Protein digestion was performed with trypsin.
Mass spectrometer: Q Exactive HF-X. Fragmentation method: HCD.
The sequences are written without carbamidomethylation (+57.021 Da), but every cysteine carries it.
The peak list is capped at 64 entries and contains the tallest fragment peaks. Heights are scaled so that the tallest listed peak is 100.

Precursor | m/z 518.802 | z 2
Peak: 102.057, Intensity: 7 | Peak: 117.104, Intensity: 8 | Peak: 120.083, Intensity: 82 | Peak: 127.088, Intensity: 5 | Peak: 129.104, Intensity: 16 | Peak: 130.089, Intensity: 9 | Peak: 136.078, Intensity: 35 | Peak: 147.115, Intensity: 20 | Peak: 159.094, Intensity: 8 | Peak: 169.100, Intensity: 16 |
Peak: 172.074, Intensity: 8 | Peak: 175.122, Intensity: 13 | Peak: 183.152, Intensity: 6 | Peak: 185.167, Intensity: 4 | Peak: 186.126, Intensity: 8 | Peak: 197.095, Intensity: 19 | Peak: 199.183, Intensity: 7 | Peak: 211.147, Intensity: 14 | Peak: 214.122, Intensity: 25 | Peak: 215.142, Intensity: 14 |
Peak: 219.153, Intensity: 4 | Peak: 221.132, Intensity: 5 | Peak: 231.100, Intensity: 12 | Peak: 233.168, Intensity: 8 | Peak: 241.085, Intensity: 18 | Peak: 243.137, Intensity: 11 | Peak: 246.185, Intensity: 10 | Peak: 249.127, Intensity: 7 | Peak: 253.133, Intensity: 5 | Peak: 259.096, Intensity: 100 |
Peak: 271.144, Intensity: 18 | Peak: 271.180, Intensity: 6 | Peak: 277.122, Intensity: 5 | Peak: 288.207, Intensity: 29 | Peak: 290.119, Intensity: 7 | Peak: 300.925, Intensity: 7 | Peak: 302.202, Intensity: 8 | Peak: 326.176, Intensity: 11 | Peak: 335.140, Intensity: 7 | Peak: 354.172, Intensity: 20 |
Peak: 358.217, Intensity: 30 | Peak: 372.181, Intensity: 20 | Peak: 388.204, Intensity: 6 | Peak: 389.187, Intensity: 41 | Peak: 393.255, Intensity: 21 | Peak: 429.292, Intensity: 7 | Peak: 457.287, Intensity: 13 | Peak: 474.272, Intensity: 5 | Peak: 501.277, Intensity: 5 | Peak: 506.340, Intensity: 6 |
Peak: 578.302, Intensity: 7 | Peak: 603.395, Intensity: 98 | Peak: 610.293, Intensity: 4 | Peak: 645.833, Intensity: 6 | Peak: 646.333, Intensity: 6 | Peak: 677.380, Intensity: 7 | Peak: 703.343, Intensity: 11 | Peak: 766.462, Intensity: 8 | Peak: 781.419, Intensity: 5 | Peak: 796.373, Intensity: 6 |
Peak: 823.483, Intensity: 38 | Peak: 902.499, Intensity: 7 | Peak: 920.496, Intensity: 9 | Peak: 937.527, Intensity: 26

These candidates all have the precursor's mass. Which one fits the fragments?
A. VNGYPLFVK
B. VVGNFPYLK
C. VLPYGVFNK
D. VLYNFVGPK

Candidate A: VNGYPLFVK. Matched ions (b and y): 11 for A, 3 for B, 2 for C and 2 for D.

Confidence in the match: 99%
Peak labels: {"y1": 147.115, "y2": 246.185, "y3": 393.255, "y4": 506.340, "y5": 603.395, "y5²⁺": 302.202, "y6": 766.462, "y7": 823.483, "y8": 937.527, "b2": 214.122, "b3": 271.144, "y1-H2O": 129.104, "y1-NH3": 130.089, "y8-NH3": 920.496, "b2-NH3": 197.095, "b3-H2O": 253.133, "a2": 186.126, "int. NG": 172.074, "int. PL-CO": 183.152, "int. PL": 211.147, "int. NGY": 335.140, "int. PLF": 358.217, "int. PLFV": 457.287, "Imm-F": 120.083, "Imm-Y": 136.078}